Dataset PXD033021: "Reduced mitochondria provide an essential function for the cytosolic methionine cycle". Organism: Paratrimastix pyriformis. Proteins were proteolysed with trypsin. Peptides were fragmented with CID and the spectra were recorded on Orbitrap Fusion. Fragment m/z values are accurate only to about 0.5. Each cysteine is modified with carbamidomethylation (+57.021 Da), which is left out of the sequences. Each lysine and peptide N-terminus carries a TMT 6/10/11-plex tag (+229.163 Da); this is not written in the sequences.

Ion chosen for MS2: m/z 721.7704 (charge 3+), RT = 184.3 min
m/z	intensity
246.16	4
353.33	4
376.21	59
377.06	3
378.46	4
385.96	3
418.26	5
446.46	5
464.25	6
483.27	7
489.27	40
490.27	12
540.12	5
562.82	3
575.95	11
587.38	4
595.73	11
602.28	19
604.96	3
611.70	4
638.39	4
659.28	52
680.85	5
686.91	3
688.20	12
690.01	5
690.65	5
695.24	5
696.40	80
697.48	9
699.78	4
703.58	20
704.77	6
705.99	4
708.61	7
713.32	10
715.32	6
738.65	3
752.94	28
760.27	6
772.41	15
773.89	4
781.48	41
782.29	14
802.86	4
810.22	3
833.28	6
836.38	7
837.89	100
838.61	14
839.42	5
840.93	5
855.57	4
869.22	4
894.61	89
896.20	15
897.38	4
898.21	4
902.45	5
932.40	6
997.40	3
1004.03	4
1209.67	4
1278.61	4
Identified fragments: 376.21 (y1), 489.27 (y2), 575.95 (b9²⁺), 602.28 (y3), 659.28 (y4), 696.40 (b11²⁺), 715.32 (b5-NH3), 752.94 (b12²⁺), 772.41 (y5), 781.48 (b13²⁺), 837.89 (b14²⁺ or y14²⁺), 894.61 (b15²⁺), 932.40 (b7), 1278.61 (b10)
First choice: FLANGEAFAQLLGLIK (almost certain, 99%)
Modified residues: only the fixed ones
Chemical formula: C97[13C]8H169N21[15N]2O25
Theoretical neutral mass: 2162.2869 Da
Matched intensity: 65%
Bonds covered: 8 of 15
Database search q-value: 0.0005
Protein's organism: Paratrimastix pyriformis
Order not shown by the fragments: F1-A7, F8-A9